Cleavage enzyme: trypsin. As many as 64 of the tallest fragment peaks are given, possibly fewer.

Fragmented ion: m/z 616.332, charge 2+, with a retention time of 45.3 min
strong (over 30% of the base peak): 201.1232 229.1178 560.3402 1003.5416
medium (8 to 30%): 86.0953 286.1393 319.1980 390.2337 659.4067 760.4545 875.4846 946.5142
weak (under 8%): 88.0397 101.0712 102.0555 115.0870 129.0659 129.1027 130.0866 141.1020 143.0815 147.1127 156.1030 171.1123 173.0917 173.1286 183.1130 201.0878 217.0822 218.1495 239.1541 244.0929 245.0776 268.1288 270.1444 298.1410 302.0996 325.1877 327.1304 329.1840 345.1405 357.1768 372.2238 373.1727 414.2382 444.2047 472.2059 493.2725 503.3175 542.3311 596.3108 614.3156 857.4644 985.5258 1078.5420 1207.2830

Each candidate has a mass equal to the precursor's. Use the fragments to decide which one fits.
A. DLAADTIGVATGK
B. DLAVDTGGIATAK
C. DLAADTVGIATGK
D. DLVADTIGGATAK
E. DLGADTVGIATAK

Chosen: E (DLGADTVGIATAK). How many b and y ions match? 3 for A, 8 for B, 3 for C, 6 for D and 15 for E.

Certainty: near certain, 99%
Ions assigned: a2 = 201.1232; y11 = 1003.5416; b2 = 229.1178; y6 = 560.3402; b3 = 286.1393; y9 = 875.4846; y8 = 760.4545; y4 = 390.2337; imm(L/I) = 86.0953; y7 = 659.4067; y3 = 319.1980; y10 = 946.5142; b4 = 357.1768; y9-H2O = 857.4644; y2 = 218.1495; y1 = 147.1127; y5 = 503.3175; int. DT = 217.0822; y11-H2O = 985.5258; int. GA = 129.0659; y1-H2O = 129.1027; y4-H2O = 372.2238; int. GA-CO = 101.0712; int. GAD = 244.0929; int. DTVG = 373.1727; int. GADT = 345.1405; a1 = 88.0397; y11-H2O++ = 493.2725; b3-H2O = 268.1288; int. LG = 171.1123; a4 = 329.1840; int. AT = 173.0917; y6-H2O = 542.3311; y1-NH3 = 130.0866; a5 = 444.2047; b5 = 472.2059